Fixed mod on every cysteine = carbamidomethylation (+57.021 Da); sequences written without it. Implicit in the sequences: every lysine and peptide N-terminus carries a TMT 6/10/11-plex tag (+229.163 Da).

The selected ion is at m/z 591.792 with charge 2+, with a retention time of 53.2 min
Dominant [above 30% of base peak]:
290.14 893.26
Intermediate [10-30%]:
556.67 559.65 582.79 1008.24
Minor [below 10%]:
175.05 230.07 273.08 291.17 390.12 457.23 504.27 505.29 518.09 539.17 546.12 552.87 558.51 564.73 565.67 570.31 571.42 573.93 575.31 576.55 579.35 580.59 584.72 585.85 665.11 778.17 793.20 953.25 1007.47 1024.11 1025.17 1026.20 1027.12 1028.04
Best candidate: CQFLDDR (0.99)
Cleavages seen: 3 of 6
Protein: E3 ubiquitin-protein ligase TTC3 (Ttc3, O88196)
Position in protein: 813-819
Species: Mus musculus
Order taken from the database: C1-L4
Peaks accounted for: 175.05 y1, 273.08 y2-NH3, 290.14 y2, 582.79 parent-H2O 2+, 778.17 b4, 893.26 b5, 1008.24 b6

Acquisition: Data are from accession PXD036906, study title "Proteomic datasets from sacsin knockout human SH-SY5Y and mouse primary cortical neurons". Species sampled: Mus musculus. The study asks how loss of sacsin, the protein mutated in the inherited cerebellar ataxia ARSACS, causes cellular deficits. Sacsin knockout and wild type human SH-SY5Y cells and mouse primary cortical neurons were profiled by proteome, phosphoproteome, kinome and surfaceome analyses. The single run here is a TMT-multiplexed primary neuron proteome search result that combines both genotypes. Enzyme: trypsin. Fragmentation type: CID. Fragment tolerance: 0.5 m/z.